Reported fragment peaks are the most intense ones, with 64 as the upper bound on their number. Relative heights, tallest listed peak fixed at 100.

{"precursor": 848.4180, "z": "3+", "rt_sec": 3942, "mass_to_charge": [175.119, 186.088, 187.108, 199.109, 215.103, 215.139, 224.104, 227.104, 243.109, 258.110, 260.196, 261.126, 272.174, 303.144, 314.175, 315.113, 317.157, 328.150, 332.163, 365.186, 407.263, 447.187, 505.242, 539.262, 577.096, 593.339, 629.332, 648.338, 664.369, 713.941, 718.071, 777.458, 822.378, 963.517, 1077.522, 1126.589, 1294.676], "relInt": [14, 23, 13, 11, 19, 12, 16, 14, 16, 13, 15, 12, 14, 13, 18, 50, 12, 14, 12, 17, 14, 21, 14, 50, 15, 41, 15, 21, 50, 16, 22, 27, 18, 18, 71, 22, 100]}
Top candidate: GQGVYLGM(ox)PGC(cam)LPAYDALAGEFIK
P(correct): 0.99
Calculated mass: 2542.2236 Da | Mass error: +3.4 ppm | Bonds covered: 12 of 23 | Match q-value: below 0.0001 | Protein: Endoplasmic reticulum resident protein 29 (Erp29, P57759) | Position in protein: 149-172 | Neutral mass: 2542.232 Da | Stretches of unproven order: G1-Q2, V4-Y5, L6-M8, P9-L12, P13-A14, D16-A17, G20-E21, I23-K24
Explained peaks: y2 260.20, y3 407.26, y5 593.34, y6 664.37, y7 777.46, y9 963.52, y10 1126.59, y12 1294.68, b2 186.09, b3 243.11, b5 505.24, b8 822.38, AGE internal 258.11, PGC(cam) internal 315.11, PAY internal 332.16, PAYD internal 447.19

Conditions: Sample origin: Mus musculus. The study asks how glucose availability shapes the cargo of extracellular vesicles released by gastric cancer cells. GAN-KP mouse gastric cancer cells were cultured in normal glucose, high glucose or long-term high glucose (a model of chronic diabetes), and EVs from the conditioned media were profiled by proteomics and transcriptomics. Conditions of this sample: strain: GAN-KP gastric cancer cells; material: extracellular vesicles from conditioned medium. The enzyme used for digestion was trypsin. Acquisition instrument: Q Exactive.